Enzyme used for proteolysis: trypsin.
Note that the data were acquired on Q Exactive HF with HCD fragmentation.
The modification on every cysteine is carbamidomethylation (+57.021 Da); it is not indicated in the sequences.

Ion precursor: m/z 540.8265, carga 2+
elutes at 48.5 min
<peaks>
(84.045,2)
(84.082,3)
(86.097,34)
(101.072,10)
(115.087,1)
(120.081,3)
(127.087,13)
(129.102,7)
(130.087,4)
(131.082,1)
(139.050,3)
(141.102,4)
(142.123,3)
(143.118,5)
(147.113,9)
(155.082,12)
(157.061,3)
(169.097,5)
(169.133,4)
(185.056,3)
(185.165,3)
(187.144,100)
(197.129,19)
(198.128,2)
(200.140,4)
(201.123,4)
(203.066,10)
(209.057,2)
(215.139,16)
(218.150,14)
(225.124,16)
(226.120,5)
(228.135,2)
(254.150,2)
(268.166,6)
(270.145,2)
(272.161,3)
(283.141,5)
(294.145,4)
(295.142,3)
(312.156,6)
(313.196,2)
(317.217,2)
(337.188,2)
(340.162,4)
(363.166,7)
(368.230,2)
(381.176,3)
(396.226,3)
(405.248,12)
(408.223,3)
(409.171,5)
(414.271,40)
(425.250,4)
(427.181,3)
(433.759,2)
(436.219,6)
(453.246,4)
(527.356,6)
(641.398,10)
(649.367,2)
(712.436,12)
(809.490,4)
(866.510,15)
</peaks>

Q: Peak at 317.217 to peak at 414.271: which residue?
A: Here the gap is 97.054, a match for proline (P) with its residue mass of 97.053.

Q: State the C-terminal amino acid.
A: K, that is, lysine.

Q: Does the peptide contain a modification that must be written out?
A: Negative.

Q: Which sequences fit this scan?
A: TLGPANLPVAK, confident, 99%

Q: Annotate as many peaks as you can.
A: K-NH3 immonium (84.082); L/I immonium (86.097); internal GP-CO (127.087); y1-H2O (129.102); y1-NH3 (130.087); internal PA-CO (141.102); y1 (147.113); internal GP (155.082); internal PA (169.097); a2 (187.144); b2-H2O (197.129); y2-H2O (200.140); y2-NH3 (201.123); b2 (215.139); y2 (218.150); internal GPA (226.120); internal NL (228.135); b3-H2O (254.150); internal LGP (268.166); b3 (272.161); internal PAN (283.141); y3 (317.217); internal GPAN (340.162); internal PANL (396.226); y8++ (405.248); y4 (414.271); y9-NH3++ (425.250); y9++ (433.759); y5 (527.356); y6 (641.398); b7-H2O (649.367); y7 (712.436); y8 (809.490); y9 (866.510)